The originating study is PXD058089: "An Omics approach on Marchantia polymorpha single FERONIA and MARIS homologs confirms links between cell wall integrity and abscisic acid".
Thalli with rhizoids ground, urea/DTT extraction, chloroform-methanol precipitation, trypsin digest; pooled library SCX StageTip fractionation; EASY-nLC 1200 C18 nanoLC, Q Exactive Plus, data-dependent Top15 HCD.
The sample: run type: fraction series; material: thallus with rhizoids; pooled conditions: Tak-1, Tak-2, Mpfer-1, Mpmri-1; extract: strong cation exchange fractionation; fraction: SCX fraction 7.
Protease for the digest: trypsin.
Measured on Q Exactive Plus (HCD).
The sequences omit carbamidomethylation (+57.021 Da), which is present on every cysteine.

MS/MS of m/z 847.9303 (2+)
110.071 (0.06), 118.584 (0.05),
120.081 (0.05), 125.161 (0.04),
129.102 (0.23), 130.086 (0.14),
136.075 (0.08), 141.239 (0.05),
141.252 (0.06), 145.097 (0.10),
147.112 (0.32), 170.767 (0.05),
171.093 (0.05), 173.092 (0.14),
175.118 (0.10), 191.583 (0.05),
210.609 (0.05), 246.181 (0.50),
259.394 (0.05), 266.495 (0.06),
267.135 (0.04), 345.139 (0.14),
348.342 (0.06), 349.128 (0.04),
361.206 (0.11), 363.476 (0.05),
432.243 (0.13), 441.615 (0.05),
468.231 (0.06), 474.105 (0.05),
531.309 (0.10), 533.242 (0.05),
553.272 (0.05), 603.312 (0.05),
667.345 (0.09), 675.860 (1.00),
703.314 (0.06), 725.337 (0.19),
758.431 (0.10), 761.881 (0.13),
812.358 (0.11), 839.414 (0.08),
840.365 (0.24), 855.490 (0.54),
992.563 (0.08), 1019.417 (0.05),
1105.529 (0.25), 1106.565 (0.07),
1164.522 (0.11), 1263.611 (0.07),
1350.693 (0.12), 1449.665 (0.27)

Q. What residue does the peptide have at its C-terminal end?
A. K, lysine.

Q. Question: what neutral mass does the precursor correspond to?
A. M = (m/z − 1.00728) × 2 = 1693.846 Da.

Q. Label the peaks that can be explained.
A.
147.112,y1
246.181,y2
361.206,y3
432.243,y4
531.309,y5
758.431,y8
855.490,y9
992.563,y10
1350.693,y13
675.860,y13(2+)
761.881,y15(2+)
173.092,b2
345.139,b4
703.314,b7
840.365,b8
533.242,b11(2+)
1164.522,b12
1263.611,b13
1449.665,b15
725.337,b15(2+)
129.102,y1-H2O
130.086,y1-NH3
667.345,y13-NH3(2+)
145.097,a2
839.414,precursor-NH3(2+)
110.071,immonium H
120.081,immonium F

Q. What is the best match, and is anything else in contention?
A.
  TAGDPFNHPGAVVADVK (prob. 0.99)

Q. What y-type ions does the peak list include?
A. y1, y2, y3, y4, y5, y8, y9, y10, y13 and y15.